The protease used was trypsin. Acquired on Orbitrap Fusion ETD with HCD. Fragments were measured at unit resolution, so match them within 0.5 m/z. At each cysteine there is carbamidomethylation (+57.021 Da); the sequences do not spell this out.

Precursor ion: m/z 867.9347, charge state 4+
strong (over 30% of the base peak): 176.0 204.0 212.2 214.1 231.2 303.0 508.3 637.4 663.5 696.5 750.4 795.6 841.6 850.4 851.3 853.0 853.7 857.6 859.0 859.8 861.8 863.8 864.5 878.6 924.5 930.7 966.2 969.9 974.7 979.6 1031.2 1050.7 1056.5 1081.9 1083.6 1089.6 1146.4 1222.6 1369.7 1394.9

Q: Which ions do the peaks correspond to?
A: 176.0 is a1; 204.0 is b1; 303.0 is b2; 508.3 is y3; 637.4 is y4; 750.4 is y5; 859.8 is y21(3+); 864.5 is b22(3+) or a7; 878.6 is y6; 974.7 is y15(2+); 979.6 is y7; 1031.2 is y16(2+); 1050.7 is b18(2+) or b9; 1056.5 is y26(3+); 1081.9 is y17(2+); 1089.6 is y27(3+); 1146.4 is y18(2+); 1222.6 is y9; 1369.7 is y10; 1394.9 is y23(2+)

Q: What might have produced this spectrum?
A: [Carbamyl]-CVIKHPNGTQETILLNHTFNETQIEWFR
Reliability: 90%

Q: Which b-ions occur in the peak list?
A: b1 and b2.